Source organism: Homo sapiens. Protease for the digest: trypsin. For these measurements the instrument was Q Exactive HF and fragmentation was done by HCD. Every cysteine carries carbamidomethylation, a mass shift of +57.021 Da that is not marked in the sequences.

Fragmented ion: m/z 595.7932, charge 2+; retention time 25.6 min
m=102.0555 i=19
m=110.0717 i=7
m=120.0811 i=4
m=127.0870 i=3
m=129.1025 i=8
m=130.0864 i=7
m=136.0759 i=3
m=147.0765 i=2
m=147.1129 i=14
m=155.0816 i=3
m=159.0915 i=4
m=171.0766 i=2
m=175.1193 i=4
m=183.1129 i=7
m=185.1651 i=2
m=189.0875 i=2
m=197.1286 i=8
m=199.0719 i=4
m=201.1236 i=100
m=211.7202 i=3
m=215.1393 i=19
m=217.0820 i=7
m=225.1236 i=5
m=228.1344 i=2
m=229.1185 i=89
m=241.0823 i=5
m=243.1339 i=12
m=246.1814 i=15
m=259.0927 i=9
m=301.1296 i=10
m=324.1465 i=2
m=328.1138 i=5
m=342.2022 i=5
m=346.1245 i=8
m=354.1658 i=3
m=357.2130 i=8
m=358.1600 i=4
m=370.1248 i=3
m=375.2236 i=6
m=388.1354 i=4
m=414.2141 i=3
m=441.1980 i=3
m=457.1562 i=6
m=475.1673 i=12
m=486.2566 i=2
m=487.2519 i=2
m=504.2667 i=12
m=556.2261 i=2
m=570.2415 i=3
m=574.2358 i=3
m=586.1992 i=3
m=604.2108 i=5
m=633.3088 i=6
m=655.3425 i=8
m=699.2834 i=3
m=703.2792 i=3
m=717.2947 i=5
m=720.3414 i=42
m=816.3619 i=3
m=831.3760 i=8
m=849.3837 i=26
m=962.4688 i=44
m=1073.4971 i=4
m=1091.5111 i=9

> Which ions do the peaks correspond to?
  147.1129 y1
  246.1814 y2
  375.2236 y3
  504.2667 y4
  633.3088 y5
  720.3414 y6
  849.3837 y7
  962.4688 y8
  1091.5111 y9
  229.1185 b2
  342.2022 b3
  816.3619 b7
  129.1025 y1-H2O
  130.0864 y1-NH3
  357.2130 y3-H2O
  486.2566 y4-H2O
  831.3760 y7-H2O
  1073.4971 y9-H2O
  201.1236 a2
  189.0875 int ES-CO
  199.0719 int ES-H2O
  215.1393 int EL-CO
  217.0820 int ES
  225.1236 int EL-H2O
  241.0823 int EE-H2O
  243.1339 int EL
  259.0927 int EE
  328.1138 int ESE-H2O
  346.1245 int ESE
  358.1600 int EEV
  370.1248 int EEE-H2O
  388.1354 int EEE
  475.1673 int ESEE
  102.0555 immonium E

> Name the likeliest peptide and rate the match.
VELESEEEVK
Estimated probability: 0.99

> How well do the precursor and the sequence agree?
The deviation from the calculated m/z of 595.7930 is +0.4 ppm.